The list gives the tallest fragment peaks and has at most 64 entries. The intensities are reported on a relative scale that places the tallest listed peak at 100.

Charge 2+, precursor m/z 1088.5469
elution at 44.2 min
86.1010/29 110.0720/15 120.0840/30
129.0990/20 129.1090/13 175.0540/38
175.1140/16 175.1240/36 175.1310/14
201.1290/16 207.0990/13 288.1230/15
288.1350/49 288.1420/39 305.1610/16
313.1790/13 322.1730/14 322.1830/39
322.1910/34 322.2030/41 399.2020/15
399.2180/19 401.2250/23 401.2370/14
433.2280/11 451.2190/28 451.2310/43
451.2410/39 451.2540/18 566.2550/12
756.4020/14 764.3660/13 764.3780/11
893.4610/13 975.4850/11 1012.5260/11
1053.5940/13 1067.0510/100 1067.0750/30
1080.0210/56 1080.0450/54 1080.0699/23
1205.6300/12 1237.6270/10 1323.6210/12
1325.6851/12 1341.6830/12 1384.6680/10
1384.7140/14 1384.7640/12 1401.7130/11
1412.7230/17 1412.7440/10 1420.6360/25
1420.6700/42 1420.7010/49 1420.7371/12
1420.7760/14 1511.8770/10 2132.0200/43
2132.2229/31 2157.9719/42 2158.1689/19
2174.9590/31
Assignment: (+43.01)-MLIAQRPSLTEEVVDEFR, probability 80%
Measured neutral mass: 2175.079 Da
Assignments: 1080.0450 is precursor-NH3++; 1420.7010 is y12; 288.1350 is b2; 451.2310 is y3; 175.0540 is b1; 322.1910 is y2; 401.2250 is b3; 1412.7230 is b12; 305.1610 is y2-NH3; 756.4020 is b13++; 1053.5940 is b9; 1323.6210 is y11; 566.2550 is y4; 433.2280 is y3-H2O

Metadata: The sample was taken from Streptomyces globisporus. Mycelium sonicated in ammonium bicarbonate, TCA/acetone precipitation, DTT reduction, iodoacetamide alkylation, trypsin/LysC digestion; microflow C18 LC (90 min gradient) on a TripleTOF 5600, positive ESI, data-dependent acquisition. Enzymatic digestion was performed using trypsin. Acquisition instrument: TripleTOF 5600.